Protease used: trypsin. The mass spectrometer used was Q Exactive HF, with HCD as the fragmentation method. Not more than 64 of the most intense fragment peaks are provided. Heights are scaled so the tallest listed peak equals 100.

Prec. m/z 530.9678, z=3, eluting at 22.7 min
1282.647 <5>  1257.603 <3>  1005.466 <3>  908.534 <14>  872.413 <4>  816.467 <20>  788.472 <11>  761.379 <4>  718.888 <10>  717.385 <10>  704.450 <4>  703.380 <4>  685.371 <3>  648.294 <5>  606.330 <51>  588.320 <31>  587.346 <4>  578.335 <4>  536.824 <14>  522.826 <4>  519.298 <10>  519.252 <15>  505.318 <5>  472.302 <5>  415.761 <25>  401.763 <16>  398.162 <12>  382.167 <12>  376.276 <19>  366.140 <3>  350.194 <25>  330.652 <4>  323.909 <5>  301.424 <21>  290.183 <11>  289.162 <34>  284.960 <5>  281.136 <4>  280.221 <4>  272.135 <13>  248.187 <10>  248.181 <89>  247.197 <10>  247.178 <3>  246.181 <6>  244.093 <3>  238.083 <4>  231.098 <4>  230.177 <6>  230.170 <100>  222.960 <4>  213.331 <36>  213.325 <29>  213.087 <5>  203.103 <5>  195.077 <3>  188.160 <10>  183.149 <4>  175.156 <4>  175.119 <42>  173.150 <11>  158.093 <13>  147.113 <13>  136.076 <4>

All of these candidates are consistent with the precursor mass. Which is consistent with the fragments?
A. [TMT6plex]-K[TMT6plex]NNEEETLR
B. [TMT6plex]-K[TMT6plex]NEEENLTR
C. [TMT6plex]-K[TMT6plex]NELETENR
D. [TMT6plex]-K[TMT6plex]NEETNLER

The answer is C. Compare the matched b and y ions: 1 for A, 3 for B, 9 for C and 3 for D.

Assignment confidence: 99%
Annotated peaks:
158.093 → y1-NH3
175.119 → y1
230.170 → intact tag
272.135 → y2-NH3
289.162 → y2
415.761 → b3^2+
472.302 → b4^2+
519.252 → y4
536.824 → b5^2+
587.346 → b6^2+
648.294 → y5
761.379 → y6
872.413 → y7-H2O